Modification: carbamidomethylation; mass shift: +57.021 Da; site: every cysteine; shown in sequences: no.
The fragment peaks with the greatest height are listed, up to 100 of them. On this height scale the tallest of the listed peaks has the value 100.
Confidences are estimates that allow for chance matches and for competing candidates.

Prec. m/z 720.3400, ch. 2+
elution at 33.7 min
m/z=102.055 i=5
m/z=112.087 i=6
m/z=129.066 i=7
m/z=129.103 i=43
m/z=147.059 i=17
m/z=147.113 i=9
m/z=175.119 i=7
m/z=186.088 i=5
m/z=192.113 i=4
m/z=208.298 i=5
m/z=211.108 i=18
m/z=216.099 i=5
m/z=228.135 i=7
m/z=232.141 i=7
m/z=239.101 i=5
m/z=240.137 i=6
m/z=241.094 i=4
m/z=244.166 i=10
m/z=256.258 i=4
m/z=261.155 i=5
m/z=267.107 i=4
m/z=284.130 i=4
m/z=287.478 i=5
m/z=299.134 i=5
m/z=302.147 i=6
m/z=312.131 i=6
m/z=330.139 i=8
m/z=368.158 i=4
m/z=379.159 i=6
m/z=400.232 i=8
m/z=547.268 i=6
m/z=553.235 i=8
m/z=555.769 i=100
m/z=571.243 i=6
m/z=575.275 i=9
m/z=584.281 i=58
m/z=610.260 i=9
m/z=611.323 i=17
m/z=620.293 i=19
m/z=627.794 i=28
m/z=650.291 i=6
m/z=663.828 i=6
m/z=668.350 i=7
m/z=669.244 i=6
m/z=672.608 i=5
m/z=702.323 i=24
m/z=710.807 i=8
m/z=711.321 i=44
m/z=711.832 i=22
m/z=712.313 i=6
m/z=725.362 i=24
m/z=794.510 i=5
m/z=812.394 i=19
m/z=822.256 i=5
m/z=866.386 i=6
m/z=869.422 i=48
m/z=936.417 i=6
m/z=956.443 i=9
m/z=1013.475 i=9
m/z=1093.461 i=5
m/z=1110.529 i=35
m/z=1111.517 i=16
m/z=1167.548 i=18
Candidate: GGASGPGSGSGGPGGPAGR [99%]
Chemical formula: C56H90N22O23
Theoretical neutral mass: 1438.6549 Da
Mass error: +7.3 ppm
Share of listed intensity explained: 65%
Source protein: CCR4-NOT transcription complex subunit 11 (CNOT11, Q9UKZ1)
Taxon: Homo sapiens
Precursor neutral mass: 1438.665 Da
Assigned peaks:
112.087 → Imm-R-NH3
129.066 → internal-GA
175.119 → y1+
186.088 → b3+
216.099 → internal-GAS
232.141 → y2+
299.134 → internal-SGPG
302.147 → a5+
312.131 → b5-H2O+
330.139 → b5+
400.232 → y4+
553.235 → b8-H2O+
555.769 → y14++
571.243 → b8+
575.275 → y15-H2O++
584.281 → y15++
610.260 → b9-H2O+
611.323 → y7+
627.794 → y16++
668.350 → y8+
711.321 → precursor-H2O++
711.832 → precursor-NH3++
725.362 → y9+
812.394 → y10+
869.422 → y11+
956.443 → y12+
1013.475 → y13+
1110.529 → y14+
1167.548 → y15+

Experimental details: Taxonomy: Homo sapiens. Sample conditions: material: glioblastoma cell line cells. The fragmentation method was HCD.